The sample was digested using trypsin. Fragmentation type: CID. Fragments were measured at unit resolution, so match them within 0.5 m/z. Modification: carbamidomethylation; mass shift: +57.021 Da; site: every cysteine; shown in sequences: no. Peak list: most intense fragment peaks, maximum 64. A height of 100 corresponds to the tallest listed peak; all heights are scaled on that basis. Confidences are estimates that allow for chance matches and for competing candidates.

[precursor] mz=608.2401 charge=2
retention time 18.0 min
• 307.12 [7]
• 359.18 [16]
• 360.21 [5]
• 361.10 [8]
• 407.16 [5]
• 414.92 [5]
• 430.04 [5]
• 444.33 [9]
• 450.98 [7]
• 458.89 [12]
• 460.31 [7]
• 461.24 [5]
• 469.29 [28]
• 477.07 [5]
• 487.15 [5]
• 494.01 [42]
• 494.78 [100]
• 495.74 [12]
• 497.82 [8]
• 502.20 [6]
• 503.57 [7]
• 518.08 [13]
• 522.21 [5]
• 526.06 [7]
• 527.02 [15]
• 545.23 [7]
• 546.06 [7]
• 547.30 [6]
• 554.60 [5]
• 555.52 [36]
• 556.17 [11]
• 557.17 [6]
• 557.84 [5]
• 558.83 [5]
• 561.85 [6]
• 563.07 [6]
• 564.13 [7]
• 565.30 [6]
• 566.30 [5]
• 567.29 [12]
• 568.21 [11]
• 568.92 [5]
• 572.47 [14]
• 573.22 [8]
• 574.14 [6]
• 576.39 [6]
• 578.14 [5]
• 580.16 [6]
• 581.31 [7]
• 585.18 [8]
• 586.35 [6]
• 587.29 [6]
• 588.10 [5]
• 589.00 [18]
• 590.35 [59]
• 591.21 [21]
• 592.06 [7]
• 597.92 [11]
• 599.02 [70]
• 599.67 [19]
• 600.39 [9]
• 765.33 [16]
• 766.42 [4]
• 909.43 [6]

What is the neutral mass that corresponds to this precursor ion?
It is 1214.466 Da, since (m/z − 1.00728) × 2 gives that value.

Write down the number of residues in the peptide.
Length: 10 residues.

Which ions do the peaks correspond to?
599.02  precursor-H2O++
469.29  y8++
765.33  y6+
444.33  y3+
307.12  y2+
545.23  y4+
909.43  b8+
766.42  y6+ isotope

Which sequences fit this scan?
YDGDGYTHCK
ID confidence: 0.99